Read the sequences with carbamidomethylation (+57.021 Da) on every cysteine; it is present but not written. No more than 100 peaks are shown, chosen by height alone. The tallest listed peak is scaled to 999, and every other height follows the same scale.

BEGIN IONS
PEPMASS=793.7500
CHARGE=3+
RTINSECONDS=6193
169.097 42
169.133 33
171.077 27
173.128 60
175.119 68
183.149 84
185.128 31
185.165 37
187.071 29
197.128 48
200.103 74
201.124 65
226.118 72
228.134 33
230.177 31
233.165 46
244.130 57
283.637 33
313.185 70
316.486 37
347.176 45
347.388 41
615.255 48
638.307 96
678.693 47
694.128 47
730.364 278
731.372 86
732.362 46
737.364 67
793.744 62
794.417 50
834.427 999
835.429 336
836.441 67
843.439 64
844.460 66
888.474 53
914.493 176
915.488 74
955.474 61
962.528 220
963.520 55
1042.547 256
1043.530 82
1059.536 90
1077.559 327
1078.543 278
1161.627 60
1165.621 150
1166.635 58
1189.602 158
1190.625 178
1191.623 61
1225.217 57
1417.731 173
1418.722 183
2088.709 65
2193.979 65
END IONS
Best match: SRINAGMLAQFIDKPVCFVGR - 99%
Mass error: -2.9 ppm; Bonds covered: 11 of 20; Source protein: Replication protein A 14 kDa subunit (RPA3, P35244); Location: 10-30; Species: Homo sapiens; Precursor neutral mass: 2378.228 Da
Assignments:
internal PV-CO	169.133
y1	175.119
internal LA	185.128
internal PV	197.128
internal AQ	200.103
internal IN	228.134
internal DK	244.130
internal LAQ	313.185
y5	638.307
b7	730.364
b7 iso1	731.372
y6	737.364
y7	834.427
y7 iso1	835.429
b8	843.439
b9	914.493
b9 iso1	915.488
y8	962.528
b10	1042.547
y9-H2O	1059.536
y9	1077.559
b11	1189.602
y10	1190.625
y10 iso1	1191.623
b13	1417.731
b13 iso1	1418.722

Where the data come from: The sample was taken from Homo sapiens. Recorded for this sample: material: cultured cells; fraction: HILIC fraction 13. Peptides were produced with trypsin as the protease. The experiment used HCD for fragmentation.